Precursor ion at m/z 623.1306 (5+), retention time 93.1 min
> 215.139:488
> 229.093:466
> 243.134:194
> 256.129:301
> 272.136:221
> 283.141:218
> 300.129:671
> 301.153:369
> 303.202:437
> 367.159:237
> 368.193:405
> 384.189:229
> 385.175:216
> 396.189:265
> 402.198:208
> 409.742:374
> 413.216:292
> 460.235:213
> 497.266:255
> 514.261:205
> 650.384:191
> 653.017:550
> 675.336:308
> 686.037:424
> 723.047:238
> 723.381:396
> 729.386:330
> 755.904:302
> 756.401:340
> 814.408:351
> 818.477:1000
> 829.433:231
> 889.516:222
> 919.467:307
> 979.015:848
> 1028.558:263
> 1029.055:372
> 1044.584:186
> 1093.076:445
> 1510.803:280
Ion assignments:
  215.139 internal TL
  229.093 internal GGN
  243.134 internal IE
  283.141 b3-H2O
  300.129 internal GGNA
  301.153 b3
  303.202 y3
  384.189 b4-H2O
  385.175 b4-NH3
  402.198 b4
  409.742 y8^2
  497.266 b5-H2O
  650.384 y6
  653.017 y19^3
  686.037 y20^3
  755.904 y15^2
  756.401 y15^2 iso1
  814.408 b9
  818.477 y8
  829.433 y16^2
  889.516 y9
  979.015 y19^2
  1028.558 y20^2
  1029.055 y20^2 iso1
  1093.076 y21^2
  1510.803 y15
Top candidate: SNVTLGGNAIEVGGK[+57.0215]FPHSGDKAPAFSLVGK
Estimated confidence: very low

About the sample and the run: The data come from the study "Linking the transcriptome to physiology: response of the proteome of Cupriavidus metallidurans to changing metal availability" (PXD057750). Sample origin: Cupriavidus metallidurans CH34. Experimental condition: medium: Tris-buffered mineral salt medium with sodium gluconate. Digestion: trypsin. Fragmentation: HCD; instrument: Orbitrap Exploris 480.